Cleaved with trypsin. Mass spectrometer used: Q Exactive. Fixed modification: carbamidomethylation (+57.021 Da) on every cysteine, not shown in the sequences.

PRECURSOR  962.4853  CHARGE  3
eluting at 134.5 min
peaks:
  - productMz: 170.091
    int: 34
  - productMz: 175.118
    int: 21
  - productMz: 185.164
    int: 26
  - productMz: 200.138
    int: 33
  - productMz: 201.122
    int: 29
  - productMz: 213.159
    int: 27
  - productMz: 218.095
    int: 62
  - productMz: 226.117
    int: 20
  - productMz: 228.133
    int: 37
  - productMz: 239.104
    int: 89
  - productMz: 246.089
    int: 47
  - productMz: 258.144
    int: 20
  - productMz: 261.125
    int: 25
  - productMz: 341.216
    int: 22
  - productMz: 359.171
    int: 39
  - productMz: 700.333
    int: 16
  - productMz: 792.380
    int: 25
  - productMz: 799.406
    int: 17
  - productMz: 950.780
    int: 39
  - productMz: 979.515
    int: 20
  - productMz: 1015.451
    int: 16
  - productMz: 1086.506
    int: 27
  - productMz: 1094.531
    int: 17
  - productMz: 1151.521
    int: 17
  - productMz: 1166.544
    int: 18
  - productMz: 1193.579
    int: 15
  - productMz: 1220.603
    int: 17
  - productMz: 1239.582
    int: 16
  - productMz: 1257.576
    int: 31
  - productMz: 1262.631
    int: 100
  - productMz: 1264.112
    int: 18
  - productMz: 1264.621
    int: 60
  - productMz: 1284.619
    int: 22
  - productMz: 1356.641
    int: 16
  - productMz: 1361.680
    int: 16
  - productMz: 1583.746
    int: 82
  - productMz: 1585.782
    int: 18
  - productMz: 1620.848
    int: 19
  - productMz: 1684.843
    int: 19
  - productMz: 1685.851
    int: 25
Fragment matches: a2 at 218.095, b2 at 246.089, y2-NH3 at 258.144, b3 at 359.171, y9 at 979.515, y10 at 1094.531, y24^2+ at 1220.603, y12 at 1262.631, y25^2+ at 1264.112, y13 at 1361.680
Potential peptides:
- NMISGSAQADVALLMVPADGNFTTAIQK and a sodium ion in place of a proton (+21.982 Da), position not fixed by the fragments, weak
Precursor neutral mass: 2884.434 Da